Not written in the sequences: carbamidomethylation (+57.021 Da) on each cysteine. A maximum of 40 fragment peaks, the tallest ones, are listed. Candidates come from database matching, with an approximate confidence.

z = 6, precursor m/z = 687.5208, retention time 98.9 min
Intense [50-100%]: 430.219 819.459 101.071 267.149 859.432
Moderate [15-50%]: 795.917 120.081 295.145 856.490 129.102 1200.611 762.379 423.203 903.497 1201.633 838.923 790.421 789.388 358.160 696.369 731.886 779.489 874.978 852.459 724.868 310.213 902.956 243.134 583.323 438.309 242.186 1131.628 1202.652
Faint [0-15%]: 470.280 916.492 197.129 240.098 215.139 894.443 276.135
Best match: KVHEEEIRELQAQLQEQQVQVEMDMSKPDLTAALR
Probability: 0.90
Formula: C174H291N51O60S2; Theoretical neutral mass: 4119.0729 Da; Precursor mass error: +2.0 ppm; Matched intensity: 30%; Bonds covered: 11 of 34; Stretches of unproven order: K1-Q11, E16-V19, M23-D24, M25-K27, P28-R35
Fragment annotation: 101.071 is immonium Q, 795.917 is b13++, 856.490 is y8, 838.923 is y15++, 789.388 is y14++, 696.369 is b11++, 731.886 is b12++, 852.459 is b14++, 724.868 is y13++, 902.956 is y16++, 1202.652 is y11, 916.492 is b15++, 894.443 is y16-NH3++
Looks chimeric with: FFQPVLKPMLPPDAFQGK [z=3] - 295.145 is b2, 423.203 is b3, 762.379 is y7, 859.432 is y8, 1200.611 is y11

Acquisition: This one is from Mus musculus. Experimental condition: genotype: wild type; health: healthy. Digestion was done with trypsin. Instrument = Q Exactive HF-X; fragmentation = HCD.